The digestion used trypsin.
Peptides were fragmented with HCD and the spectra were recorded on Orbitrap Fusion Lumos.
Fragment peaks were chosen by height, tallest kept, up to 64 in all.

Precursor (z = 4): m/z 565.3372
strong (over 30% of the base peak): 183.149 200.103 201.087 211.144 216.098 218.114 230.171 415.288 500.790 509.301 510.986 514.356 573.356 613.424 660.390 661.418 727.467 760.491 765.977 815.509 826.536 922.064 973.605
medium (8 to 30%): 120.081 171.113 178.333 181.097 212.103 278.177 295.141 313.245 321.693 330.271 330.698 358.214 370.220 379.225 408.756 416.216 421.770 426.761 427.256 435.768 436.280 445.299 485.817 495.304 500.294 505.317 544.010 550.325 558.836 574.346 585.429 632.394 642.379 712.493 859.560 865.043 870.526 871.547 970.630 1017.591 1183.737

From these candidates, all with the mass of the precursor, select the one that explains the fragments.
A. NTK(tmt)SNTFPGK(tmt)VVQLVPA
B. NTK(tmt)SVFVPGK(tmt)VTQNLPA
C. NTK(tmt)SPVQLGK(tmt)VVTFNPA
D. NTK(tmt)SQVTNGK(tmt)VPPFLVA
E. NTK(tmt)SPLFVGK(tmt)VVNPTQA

E.

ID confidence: almost certain, 99%
Identified fragments:
- 200.10: y2-H2O
- 230.17: cleaved tag
- 514.36: int(VGK(tmt))
- 660.39: b4
- 201.09: y2-NH3
- 613.42: int(VGK(tmt)V)
- 510.99: b10+++
- 500.79: b7-NH3++
- 183.15: int(PL-CO)
- 509.30: b7++
- 922.06: b13++
- 815.51: b11++
- 218.11: y2
- 765.98: b10++
- 573.36: b3
- 415.29: int(GK(tmt))
- 211.14: int(PL)
- 216.10: b2
- 120.08: Imm-F
- 865.04: b12++
- 870.53: b6
- 435.77: b6++
- 544.01: b11+++
- 500.29: b7-H2O++
- 278.18: b3-H2O++
- 558.84: b8++
- 426.76: b6-H2O++
- 358.21: int(PLF)
- 550.33: b8-NH3++
- 321.69: b4-H2O++
- 370.22: b5-H2O++
- 379.23: b5++
- 330.70: b4++
- 642.38: b4-H2O
- 427.26: b6-NH3++
- 1017.59: b7
- 445.30: int(K(tmt)S)
- 632.39: a4
- 212.10: int(NP)
- 416.22: y4